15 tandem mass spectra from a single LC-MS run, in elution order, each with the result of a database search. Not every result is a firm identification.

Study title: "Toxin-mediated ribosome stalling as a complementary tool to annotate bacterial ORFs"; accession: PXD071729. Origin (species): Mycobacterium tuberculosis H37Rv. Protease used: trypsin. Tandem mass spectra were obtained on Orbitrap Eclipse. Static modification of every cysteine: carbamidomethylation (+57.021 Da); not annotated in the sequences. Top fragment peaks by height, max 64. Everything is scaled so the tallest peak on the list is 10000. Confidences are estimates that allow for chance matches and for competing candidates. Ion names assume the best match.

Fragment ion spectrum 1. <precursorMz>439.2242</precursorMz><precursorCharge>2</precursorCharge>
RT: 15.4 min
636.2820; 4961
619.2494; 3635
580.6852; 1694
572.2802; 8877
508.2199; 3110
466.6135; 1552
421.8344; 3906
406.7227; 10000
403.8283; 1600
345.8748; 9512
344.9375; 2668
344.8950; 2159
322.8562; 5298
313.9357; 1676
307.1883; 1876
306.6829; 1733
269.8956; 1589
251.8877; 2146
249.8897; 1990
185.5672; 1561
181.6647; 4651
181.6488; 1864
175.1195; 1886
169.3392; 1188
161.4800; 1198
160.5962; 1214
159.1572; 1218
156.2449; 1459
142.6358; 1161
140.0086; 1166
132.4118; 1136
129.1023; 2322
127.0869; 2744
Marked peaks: none made
Putative peptide: none found
Observed mass: 876.434 Da

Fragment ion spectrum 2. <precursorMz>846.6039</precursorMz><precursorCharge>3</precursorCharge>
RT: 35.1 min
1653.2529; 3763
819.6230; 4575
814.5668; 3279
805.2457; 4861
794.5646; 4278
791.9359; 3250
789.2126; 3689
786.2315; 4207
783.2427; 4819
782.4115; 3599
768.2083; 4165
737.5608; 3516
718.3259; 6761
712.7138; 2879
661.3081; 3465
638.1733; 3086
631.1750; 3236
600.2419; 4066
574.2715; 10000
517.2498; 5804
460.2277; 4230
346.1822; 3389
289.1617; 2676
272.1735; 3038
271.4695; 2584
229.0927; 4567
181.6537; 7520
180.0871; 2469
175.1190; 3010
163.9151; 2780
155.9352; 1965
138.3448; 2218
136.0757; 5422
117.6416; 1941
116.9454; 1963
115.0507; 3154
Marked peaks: none made
Putative peptide: no reliable match
Observed mass: 2536.790 Da

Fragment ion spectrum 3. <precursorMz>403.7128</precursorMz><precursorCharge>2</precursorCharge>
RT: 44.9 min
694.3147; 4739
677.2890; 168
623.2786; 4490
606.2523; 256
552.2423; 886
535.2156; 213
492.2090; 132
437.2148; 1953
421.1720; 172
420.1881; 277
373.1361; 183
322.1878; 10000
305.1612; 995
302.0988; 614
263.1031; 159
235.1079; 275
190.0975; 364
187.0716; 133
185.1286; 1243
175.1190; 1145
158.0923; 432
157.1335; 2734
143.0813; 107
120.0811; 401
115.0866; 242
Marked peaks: none made
Putative peptide: no confident match
Observed mass: 805.411 Da

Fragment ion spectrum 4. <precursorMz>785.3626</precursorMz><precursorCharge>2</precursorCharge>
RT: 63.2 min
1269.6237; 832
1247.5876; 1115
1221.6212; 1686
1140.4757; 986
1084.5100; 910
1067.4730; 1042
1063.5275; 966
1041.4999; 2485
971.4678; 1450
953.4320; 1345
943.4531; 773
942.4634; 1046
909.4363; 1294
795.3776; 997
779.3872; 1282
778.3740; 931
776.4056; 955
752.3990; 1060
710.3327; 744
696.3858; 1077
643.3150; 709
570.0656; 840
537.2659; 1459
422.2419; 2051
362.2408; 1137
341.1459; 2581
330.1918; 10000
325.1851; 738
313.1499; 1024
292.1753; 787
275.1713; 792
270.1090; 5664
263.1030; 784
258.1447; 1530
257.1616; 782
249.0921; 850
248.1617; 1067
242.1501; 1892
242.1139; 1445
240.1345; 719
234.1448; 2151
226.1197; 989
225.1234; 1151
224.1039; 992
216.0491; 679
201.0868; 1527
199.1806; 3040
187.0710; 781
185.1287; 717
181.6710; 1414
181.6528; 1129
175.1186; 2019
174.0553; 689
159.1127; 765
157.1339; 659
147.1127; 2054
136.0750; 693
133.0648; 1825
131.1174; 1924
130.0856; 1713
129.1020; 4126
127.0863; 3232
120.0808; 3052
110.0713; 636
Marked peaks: none made
Putative peptide: none found
Observed mass: 1568.711 Da

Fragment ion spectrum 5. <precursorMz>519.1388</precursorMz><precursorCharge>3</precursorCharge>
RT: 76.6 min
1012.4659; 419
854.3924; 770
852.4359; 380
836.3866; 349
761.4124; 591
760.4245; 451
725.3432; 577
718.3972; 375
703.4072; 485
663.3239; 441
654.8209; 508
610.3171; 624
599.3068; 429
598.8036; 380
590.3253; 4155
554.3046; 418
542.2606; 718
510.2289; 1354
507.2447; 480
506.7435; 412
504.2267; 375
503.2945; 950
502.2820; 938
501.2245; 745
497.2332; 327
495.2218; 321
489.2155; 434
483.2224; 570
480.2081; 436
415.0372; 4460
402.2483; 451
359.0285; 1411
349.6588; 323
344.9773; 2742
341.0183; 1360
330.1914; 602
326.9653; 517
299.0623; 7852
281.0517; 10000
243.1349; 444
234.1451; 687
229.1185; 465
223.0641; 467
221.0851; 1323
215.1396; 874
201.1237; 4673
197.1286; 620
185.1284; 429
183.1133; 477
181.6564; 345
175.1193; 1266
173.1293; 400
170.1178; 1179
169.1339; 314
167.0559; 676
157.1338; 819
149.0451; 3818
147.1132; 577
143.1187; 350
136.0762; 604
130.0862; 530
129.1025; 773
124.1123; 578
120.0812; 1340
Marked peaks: none made
Putative peptide: no reliable match
Observed mass: 1554.395 Da

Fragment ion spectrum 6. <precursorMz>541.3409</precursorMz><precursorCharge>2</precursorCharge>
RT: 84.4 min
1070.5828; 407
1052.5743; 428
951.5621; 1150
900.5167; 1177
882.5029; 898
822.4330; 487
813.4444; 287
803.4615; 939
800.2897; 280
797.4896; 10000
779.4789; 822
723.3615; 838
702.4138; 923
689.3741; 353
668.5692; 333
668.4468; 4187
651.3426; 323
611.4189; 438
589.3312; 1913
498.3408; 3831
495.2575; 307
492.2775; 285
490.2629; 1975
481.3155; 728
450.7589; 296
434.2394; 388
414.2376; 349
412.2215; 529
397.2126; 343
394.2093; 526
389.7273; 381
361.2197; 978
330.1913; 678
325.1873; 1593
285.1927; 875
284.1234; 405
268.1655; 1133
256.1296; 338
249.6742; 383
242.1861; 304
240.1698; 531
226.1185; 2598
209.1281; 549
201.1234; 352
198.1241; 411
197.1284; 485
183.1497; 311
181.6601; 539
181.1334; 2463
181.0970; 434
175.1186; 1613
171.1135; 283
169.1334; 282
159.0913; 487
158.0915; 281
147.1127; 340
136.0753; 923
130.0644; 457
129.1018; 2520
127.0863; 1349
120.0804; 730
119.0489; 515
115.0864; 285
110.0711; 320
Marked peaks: none made
Putative peptide: unknown
Observed mass: 1080.667 Da

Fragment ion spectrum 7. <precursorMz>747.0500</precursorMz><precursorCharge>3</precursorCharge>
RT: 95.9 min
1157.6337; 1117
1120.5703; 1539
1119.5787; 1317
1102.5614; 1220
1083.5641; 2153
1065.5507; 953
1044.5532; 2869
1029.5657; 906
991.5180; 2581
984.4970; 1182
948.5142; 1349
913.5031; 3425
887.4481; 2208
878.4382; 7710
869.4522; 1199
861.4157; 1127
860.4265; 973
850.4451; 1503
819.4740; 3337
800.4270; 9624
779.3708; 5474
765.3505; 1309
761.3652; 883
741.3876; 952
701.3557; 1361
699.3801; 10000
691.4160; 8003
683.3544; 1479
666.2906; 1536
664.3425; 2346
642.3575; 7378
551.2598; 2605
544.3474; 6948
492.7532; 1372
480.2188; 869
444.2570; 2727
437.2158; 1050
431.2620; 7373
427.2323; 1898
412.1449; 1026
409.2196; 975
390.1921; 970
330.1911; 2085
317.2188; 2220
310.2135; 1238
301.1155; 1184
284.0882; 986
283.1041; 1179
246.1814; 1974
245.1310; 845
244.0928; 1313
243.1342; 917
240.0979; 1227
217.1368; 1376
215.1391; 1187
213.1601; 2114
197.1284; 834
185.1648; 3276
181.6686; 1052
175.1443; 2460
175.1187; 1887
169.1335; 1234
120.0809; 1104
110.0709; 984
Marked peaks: none made
Putative peptide: no confident match
Observed mass: 2238.128 Da
Seems to contain ions of: IVATATSGADPVIMLTGPTPATR [z=3] - 175.1187 (y(1)); 213.1601 (b(2)); 444.2570 (y(4)); 642.3575 (y(6)); 699.3801 (y(7)); 800.4270 (y(8)); 887.4481 (b(10)); 984.4970 (b(11)); 1044.5532 (y(10)); 1083.5641 (b(12)); 1157.6337 (y(11))

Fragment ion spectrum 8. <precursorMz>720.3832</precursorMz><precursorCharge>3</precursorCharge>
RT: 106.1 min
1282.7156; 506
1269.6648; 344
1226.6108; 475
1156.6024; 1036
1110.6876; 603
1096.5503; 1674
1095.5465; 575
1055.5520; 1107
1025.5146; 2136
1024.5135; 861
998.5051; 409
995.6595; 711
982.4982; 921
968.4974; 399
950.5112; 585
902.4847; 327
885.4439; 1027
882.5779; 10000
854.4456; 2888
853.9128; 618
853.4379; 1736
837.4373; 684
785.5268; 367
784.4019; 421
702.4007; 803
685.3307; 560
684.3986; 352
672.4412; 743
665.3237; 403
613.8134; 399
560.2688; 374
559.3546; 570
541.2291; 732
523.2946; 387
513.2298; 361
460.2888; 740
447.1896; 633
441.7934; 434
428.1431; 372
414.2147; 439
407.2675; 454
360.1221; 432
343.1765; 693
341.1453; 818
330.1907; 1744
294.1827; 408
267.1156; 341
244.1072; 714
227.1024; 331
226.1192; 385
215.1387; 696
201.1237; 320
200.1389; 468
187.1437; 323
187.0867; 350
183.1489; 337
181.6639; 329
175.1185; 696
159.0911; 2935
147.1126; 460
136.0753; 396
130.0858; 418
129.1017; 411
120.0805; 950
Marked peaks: none made
Putative peptide: no reliable match
Observed mass: 2158.128 Da
Seems to contain ions of: GTGDDLPILVLTAR [z=2] - 175.1185 (y(1)); 460.2888 (y(4)); 559.3546 (y(5)); 672.4412 (y(6)); 785.5268 (y(7)); 882.5779 (y(8)); 995.6595 (y(9)); 1110.6876 (y(10))

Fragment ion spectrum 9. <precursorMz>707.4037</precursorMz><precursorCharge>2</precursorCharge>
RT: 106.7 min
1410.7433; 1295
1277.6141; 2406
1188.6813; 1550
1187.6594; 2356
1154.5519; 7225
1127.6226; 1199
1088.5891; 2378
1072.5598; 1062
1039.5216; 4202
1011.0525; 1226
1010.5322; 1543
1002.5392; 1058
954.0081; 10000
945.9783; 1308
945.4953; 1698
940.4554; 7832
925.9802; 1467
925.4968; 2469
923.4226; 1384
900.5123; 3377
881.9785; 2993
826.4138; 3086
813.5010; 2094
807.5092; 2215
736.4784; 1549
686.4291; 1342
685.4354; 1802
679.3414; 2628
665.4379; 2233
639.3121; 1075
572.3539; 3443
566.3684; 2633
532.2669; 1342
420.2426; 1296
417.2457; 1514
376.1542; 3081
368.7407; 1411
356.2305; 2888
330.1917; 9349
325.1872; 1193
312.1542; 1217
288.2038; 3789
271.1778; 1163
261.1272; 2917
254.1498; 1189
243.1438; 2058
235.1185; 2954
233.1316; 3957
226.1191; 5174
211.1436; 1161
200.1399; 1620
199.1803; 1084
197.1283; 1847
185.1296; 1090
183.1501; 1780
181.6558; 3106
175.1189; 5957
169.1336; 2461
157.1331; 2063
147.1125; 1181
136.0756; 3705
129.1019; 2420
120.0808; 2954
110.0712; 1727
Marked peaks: none made
Putative peptide: no confident match
Observed mass: 1412.793 Da
Seems to contain ions of: M(ox)LDVNFFDELR [z=2] - 175.1189 (y(1)); 261.1272 (b(2)); 288.2038 (y(2)); 376.1542 (b(3)); 417.2457 (y(3)); 679.3414 (y(5)); 826.4138 (y(6)); 940.4554 (y(7)); 1039.5216 (y(8)); 1154.5519 (y(9))

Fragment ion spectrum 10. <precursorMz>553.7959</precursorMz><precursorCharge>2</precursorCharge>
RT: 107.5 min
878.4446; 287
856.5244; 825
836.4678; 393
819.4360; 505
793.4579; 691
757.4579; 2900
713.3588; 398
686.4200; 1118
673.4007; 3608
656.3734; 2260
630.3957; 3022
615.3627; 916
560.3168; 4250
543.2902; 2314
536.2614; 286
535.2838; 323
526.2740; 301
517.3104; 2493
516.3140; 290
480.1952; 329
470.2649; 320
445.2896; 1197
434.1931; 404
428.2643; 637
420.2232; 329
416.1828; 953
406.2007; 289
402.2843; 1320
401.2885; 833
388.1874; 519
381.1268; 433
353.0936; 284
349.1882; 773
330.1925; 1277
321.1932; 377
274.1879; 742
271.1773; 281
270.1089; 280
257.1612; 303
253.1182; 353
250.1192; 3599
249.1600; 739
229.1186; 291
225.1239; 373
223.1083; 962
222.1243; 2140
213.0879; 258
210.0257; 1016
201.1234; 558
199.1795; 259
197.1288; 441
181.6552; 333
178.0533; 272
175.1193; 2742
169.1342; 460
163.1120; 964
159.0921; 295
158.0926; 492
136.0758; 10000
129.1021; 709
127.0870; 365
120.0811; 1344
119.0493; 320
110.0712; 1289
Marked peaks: none made
Putative peptide: no reliable match
Observed mass: 1105.577 Da

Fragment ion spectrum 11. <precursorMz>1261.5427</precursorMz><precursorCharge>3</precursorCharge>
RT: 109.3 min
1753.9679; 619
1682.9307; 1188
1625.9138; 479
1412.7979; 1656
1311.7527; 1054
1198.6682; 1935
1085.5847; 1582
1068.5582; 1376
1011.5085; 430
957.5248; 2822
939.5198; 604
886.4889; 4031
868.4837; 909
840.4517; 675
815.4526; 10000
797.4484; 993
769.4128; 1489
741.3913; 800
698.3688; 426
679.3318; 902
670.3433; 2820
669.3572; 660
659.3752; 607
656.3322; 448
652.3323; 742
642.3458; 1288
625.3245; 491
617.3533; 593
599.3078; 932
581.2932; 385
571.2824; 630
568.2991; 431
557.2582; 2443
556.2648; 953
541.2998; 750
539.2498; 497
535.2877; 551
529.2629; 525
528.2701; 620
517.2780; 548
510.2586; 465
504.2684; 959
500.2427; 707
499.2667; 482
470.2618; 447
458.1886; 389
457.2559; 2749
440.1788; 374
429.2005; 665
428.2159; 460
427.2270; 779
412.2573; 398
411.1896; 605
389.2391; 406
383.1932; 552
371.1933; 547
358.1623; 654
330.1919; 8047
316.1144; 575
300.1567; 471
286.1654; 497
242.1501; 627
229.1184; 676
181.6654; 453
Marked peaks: none made
Putative peptide: unassigned
Observed mass: 3781.606 Da

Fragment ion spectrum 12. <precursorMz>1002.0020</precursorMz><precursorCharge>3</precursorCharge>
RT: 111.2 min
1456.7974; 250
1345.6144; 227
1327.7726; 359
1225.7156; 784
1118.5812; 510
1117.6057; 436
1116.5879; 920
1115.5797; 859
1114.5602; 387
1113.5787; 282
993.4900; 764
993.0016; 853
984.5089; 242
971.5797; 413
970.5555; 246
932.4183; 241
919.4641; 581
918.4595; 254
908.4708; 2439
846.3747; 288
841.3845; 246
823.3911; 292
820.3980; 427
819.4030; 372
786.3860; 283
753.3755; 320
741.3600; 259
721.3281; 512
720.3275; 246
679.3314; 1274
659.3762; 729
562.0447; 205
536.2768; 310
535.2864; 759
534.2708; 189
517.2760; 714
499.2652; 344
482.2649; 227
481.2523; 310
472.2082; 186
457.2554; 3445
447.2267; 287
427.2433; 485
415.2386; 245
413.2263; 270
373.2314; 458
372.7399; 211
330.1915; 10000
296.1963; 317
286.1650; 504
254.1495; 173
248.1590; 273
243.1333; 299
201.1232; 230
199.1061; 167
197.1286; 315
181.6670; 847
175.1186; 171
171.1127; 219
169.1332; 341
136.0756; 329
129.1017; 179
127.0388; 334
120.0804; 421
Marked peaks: none made
Putative peptide: no peptide assigned
Observed mass: 3002.984 Da

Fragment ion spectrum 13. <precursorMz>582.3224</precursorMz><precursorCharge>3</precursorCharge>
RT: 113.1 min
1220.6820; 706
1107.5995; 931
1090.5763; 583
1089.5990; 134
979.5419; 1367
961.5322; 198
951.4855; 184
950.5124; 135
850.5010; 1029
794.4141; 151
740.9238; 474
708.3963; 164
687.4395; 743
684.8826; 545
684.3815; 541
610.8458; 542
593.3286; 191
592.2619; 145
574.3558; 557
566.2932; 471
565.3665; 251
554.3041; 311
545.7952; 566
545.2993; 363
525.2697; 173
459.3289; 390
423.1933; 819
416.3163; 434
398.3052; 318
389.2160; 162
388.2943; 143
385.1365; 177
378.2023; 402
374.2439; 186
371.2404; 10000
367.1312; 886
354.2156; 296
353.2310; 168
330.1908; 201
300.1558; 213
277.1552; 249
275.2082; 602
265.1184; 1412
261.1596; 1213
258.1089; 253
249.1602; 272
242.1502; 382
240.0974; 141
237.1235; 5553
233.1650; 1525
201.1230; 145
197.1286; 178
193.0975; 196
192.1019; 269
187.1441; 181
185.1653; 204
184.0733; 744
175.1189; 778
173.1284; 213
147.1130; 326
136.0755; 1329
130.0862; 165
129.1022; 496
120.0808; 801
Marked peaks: none made
Putative peptide: no reliable match
Observed mass: 1743.945 Da

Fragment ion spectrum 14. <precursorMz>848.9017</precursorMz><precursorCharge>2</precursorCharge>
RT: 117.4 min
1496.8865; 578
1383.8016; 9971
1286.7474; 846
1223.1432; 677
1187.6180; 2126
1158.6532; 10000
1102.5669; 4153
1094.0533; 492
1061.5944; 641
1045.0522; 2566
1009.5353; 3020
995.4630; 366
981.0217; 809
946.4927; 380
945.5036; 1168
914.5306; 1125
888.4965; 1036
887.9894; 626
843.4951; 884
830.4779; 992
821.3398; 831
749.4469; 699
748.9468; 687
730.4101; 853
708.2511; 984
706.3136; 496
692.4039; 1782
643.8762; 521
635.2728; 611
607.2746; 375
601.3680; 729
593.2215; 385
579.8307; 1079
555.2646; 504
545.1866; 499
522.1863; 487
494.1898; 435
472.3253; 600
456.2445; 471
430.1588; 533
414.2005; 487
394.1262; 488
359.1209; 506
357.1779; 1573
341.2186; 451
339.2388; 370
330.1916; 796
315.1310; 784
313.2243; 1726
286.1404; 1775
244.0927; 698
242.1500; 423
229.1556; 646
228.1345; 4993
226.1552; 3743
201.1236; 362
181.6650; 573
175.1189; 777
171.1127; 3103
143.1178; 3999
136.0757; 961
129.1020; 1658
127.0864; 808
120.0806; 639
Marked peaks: none made
Putative peptide: no reliable match
Observed mass: 1695.789 Da
Seems to contain ions of: VAGLDAGADDYLPKPFALEELLAR [z=3] - 171.1127 (b(2)); 175.1189 (y(1)); 228.1345 (b(3)); 341.2186 (b(4)); 456.2445 (b(5)); 472.3253 (y(4)); 601.3680 (y(5)); 730.4101 (y(6)); 843.4951 (y(7)); 914.5306 (y(8)); 1061.5944 (y(9)); 1158.6532 (y(10)); 1286.7474 (y(11)); 1383.8016 (y(12)); 1496.8865 (y(13))

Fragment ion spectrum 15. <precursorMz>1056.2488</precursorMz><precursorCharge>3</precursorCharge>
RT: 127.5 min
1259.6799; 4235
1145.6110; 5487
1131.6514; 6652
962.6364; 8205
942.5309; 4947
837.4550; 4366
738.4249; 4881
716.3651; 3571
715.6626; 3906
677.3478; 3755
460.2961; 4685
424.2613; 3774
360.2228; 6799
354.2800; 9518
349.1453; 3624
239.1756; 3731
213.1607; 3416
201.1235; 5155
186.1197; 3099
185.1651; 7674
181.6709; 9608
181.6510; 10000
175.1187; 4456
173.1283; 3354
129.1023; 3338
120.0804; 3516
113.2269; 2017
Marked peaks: none made
Putative peptide: unassigned
Observed mass: 3165.725 Da